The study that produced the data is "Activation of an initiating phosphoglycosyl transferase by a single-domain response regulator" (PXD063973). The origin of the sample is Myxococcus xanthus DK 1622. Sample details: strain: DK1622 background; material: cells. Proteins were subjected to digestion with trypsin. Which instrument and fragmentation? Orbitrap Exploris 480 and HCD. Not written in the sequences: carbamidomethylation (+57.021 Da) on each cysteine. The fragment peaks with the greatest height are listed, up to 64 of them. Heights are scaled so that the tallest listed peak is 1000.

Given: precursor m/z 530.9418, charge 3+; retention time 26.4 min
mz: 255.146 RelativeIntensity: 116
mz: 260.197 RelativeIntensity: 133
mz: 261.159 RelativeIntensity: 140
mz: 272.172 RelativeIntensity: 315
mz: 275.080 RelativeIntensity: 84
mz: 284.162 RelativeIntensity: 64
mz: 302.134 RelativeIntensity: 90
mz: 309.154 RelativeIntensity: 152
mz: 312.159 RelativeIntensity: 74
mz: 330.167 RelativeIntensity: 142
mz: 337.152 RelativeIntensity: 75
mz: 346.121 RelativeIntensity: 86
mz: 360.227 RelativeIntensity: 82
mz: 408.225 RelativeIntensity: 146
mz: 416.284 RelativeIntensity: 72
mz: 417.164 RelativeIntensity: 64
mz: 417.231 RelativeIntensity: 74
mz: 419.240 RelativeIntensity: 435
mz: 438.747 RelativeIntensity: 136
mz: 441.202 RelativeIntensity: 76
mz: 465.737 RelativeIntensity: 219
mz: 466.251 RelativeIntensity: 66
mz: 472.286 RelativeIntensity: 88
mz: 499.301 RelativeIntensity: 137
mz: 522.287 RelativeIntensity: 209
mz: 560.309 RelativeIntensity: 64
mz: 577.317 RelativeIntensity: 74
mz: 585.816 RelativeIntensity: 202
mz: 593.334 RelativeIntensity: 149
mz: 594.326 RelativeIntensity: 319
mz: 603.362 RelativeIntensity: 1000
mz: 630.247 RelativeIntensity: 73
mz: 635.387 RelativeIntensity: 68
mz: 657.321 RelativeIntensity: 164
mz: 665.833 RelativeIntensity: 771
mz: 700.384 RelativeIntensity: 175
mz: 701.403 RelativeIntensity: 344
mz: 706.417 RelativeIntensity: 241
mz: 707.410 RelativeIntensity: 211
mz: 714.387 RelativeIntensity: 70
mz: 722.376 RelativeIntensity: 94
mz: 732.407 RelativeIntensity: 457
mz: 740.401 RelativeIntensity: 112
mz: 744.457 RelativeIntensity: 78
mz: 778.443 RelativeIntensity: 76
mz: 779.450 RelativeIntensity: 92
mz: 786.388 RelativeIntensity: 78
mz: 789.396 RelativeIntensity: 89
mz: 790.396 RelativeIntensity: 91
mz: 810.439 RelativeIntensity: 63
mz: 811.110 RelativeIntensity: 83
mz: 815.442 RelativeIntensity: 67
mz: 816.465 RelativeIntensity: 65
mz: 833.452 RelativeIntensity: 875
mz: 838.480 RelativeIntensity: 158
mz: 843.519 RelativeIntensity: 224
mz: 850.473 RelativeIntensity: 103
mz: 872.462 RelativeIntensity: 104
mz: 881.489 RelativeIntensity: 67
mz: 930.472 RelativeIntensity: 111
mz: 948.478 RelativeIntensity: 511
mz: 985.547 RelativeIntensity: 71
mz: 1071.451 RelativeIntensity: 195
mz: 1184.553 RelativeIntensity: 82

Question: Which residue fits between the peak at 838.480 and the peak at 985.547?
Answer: Observed 147.067, residue mass 147.068, matched to phenylalanine (F).

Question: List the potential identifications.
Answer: FICGGAFHGIDGVIK - high, 99%

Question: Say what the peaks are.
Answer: 260.20 -> y_2 | 261.16 -> b_2 | 416.28 -> y_4 | 585.82 -> y_12++ | 665.83 -> y_13++ | 722.38 -> y_14++ | 838.48 -> y_8 | 985.55 -> y_9

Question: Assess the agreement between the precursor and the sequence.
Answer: That is an error of +0.7 ppm, since the calculated m/z is 530.9414.

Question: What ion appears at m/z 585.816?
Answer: Ion: y_12++. m/z: 585.816. Corresponds to the last 12 residues (GGAFHGIDGVIK), charge 2+.

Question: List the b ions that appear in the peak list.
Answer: b2.